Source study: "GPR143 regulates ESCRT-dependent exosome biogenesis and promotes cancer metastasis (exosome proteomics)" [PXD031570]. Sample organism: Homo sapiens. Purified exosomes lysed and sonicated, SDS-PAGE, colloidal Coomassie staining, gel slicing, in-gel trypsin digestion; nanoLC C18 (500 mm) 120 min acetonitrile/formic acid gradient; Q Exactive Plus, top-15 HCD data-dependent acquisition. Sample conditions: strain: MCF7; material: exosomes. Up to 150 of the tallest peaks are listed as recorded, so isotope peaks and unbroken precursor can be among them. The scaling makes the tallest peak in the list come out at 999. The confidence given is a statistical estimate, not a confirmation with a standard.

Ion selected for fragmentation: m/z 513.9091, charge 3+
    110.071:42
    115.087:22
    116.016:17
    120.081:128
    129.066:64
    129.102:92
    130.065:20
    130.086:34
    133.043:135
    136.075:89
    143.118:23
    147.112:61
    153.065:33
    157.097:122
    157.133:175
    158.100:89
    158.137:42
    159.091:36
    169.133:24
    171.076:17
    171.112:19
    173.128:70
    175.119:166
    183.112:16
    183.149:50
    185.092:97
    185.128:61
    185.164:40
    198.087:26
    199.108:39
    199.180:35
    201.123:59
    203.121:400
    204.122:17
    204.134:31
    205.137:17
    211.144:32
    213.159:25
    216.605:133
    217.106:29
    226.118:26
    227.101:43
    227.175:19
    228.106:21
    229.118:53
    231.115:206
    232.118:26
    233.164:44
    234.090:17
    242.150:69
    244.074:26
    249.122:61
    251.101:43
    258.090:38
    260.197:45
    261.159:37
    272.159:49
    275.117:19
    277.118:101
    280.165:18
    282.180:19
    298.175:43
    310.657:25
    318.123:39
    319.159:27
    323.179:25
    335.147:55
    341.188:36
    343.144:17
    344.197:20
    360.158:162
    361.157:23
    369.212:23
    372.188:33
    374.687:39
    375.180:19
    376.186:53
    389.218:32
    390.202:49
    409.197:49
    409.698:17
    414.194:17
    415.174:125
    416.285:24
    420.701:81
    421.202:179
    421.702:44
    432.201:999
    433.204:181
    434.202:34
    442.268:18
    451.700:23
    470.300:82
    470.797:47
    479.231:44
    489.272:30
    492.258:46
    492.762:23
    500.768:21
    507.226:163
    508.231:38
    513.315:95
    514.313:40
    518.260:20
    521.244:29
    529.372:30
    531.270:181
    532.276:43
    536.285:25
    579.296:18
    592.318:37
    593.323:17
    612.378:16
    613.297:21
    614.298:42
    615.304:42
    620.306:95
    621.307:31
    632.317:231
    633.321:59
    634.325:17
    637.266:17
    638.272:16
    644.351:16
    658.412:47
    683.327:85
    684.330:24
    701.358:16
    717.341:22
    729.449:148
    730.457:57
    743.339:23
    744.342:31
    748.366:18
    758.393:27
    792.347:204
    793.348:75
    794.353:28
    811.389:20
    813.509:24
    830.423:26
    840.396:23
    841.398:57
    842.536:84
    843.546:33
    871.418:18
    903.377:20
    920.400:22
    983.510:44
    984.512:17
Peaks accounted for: {"120.081": "immonium F", "133.043": "immonium C(cam)", "173.128": "int TV-CO", "175.119": "y1", "183.112": "int TV-H2O", "201.123": "int TV", "203.121": "a2", "204.122": "a2 iso1", "216.605": "y3++", "217.106": "y3++ iso1", "229.118": "int VE", "231.115": "b2", "232.118": "b2 iso1", "233.164": "int FL-CO", "242.150": "int LQ", "249.122": "int EF-CO", "258.090": "int PC[Carbamidomethyl]", "261.159": "int FL", "277.118": "int EF", "280.165": "int TVP-H2O", "298.175": "int TVP", "318.123": "y2-NH3", "335.147": "y2", "343.144": "int C[Carbamidomethyl]TV-H2O", "360.158": "b3", "361.157": "int C[Carbamidomethyl]TV", "372.188": "int EFL-H2O", "376.186": "int VEF", "389.218": "int FLQ", "390.202": "int EFL", "414.194": "y3-H2O", "415.174": "y3-NH3", "432.201": "y3", "433.204": "y3 iso1", "434.202": "y3 iso2", "451.700": "y7-H2O++", "479.231": "a4", "489.272": "int VEFL", "507.226": "b4", "508.231": "b4 iso1", "518.260": "int EFLQ", "531.270": "y4", "532.276": "y4 iso1", "592.318": "a5", "593.323": "a5 iso1", "620.306": "b5", "621.307": "b5 iso1", "632.317": "y5", "633.321": "y5 iso1", "634.325": "y5 iso2", "748.366": "b6", "792.347": "y6", "793.348": "y6 iso1", "794.353": "y6 iso2", "903.377": "y7-NH3", "920.400": "y7"}
Proposed sequence: MVEFLQC[Carbamidomethyl]TVPC[Carbamidomethyl]R 99%
Theoretical neutral mass: 1538.7044 Da; Bond coverage: 10 of 11; Residues the ladder does not order: M1-V2